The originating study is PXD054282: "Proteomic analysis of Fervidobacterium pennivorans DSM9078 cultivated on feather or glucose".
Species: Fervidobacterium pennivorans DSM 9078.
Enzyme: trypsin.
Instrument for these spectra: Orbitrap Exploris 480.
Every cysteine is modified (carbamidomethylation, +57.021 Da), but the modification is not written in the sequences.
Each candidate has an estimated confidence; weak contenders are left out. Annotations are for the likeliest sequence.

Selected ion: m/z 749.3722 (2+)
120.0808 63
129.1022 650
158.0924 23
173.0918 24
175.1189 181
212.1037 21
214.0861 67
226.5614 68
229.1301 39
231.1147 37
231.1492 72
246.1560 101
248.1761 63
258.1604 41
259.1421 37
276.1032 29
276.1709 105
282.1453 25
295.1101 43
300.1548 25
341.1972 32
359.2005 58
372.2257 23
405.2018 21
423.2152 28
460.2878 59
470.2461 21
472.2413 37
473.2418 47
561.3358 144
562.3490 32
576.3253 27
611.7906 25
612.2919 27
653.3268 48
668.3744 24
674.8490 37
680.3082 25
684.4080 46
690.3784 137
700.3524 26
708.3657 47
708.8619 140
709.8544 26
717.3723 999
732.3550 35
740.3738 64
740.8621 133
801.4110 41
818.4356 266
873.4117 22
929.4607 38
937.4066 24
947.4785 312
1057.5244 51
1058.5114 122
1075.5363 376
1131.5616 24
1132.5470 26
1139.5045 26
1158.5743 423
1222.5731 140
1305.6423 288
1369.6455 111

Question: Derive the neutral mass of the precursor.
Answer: Result 1496.730 Da; calc: (m/z − 1.00728) × 2.

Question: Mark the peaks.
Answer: 717.37 -> precursor-CH4SO++ | 1158.57 -> y10-CH4SO+ | 1075.54 -> y9+ | 947.48 -> y8+ | 1305.64 -> y11-CH4SO+ | 818.44 -> y7+ | 175.12 -> y1+ | 561.34 -> y5+ | 1222.57 -> y10+ | 690.38 -> y6+ | 740.86 -> precursor-NH3++ | 1058.51 -> y9-NH3+ | 1369.65 -> y11+ | 276.17 -> b2+ | 246.16 -> y2+ | 740.37 -> precursor-H2O++ | 248.18 -> a2+ | 120.08 -> imm(F) | 460.29 -> y4+ | 1057.52 -> y9-H2O+ | 295.11 -> internal FM(ox) | 801.41 -> y7-NH3+ | 258.16 -> b2-H2O+ | 229.13 -> y2-NH3+ | 929.46 -> y8-H2O+ | 259.14 -> b2-NH3+ | 276.10 -> internal M(ox)Q | 612.29 -> y10++ isotope | 1139.50 -> b9+ | 680.31 -> b5+ | 611.79 -> y10++ | 937.41 -> b7+ | 158.09 -> y1-NH3+ | 873.41 -> b7-CH4SO+

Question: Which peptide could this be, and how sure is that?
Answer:
- KFM(ox)QEQETTIAR, high

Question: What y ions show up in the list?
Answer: y1, y2, y4, y5, y6, y7, y8, y9, y10 and y11.

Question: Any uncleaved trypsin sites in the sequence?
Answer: 1 missed, following K1.

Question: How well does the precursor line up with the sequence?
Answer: By calculation the m/z is 749.3719, which means an error of +0.3 ppm.